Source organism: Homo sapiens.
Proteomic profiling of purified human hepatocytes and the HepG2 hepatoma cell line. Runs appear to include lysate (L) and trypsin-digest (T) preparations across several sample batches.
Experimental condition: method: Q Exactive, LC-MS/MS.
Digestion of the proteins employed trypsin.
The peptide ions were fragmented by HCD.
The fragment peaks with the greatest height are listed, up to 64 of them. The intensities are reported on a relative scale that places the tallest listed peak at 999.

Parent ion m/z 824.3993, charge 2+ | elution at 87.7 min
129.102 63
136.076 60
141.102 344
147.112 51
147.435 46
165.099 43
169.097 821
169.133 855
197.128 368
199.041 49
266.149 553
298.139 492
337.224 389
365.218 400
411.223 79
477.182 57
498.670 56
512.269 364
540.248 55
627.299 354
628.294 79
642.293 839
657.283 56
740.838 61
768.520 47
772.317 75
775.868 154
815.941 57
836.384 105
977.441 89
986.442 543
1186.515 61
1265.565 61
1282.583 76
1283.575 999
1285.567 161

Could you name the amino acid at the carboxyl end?
K, lysine.

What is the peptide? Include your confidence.
PAPVPAEPFDN(+0.98)TTYK
Match probability: 99%

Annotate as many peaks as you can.
129.10,y1-H2O
136.08,imm. Y
141.10,a2
147.11,y1
169.10,b2
169.13,int PV-CO
197.13,int PV
266.15,b3
298.14,int PAE
337.22,a4
365.22,b4
411.22,y3
512.27,y4
627.30,y5
642.29,y11(2+)
657.28,int PAEPFD
775.87,y14(2+)
986.44,y8
1186.52,y10
1265.57,y11-H2O
1283.58,y11

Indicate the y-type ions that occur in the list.
y1, y3, y4, y5, y8, y10, y11 and y14.

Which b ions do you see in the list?
b2, b3 and b4.

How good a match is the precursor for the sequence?
The mass error is +0.8 ppm, as the calculated m/z is 824.3987.

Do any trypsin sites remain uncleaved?
No site was missed.